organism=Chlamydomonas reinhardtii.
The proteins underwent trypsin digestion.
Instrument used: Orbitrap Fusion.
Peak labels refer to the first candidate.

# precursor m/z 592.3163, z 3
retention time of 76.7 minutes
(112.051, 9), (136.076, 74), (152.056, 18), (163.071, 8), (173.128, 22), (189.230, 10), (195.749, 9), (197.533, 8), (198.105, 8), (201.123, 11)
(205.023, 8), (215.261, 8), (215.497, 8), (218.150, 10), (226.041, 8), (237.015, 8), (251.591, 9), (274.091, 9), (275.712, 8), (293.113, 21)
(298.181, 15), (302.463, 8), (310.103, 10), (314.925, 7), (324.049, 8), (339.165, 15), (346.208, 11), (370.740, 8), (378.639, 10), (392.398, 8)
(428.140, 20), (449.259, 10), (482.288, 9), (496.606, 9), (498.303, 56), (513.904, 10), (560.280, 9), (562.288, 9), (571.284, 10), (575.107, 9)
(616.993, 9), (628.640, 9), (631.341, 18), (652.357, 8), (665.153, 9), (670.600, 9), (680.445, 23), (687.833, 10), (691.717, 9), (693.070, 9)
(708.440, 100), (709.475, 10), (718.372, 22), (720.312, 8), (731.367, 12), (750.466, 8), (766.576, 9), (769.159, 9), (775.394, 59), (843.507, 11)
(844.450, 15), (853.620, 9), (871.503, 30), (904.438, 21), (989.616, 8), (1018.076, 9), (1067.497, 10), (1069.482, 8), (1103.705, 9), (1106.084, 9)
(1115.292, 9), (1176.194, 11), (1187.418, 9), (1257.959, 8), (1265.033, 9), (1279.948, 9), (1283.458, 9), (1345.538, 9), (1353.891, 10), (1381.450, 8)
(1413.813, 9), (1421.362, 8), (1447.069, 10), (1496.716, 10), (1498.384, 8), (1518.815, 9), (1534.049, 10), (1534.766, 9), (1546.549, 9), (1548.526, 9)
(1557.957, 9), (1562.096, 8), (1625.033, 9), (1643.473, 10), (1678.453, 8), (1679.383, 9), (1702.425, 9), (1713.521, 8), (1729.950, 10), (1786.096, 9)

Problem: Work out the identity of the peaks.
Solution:
m/z 218.150: y2
m/z 346.208: y3
m/z 631.341: y6
m/z 718.372: y7
m/z 775.394: y8
m/z 904.438: y9
m/z 1067.497: y10
m/z 498.303: b4
m/z 298.181: b5(2+)
m/z 708.440: b6
m/z 871.503: b7
m/z 201.123: y2-NH3
m/z 680.445: a6
m/z 843.507: a7
m/z 136.076: Y immonium

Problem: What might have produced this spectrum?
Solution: RVELPLYEGSGDIQAK
Est. probability: 0.99

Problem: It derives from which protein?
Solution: CBM20 domain-containing protein (CHLRE_09g394547v5, A0A2K3DEF9), residues 289 to 304.

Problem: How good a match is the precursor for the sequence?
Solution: The calculated m/z is 592.3160, so the error is +0.5 ppm.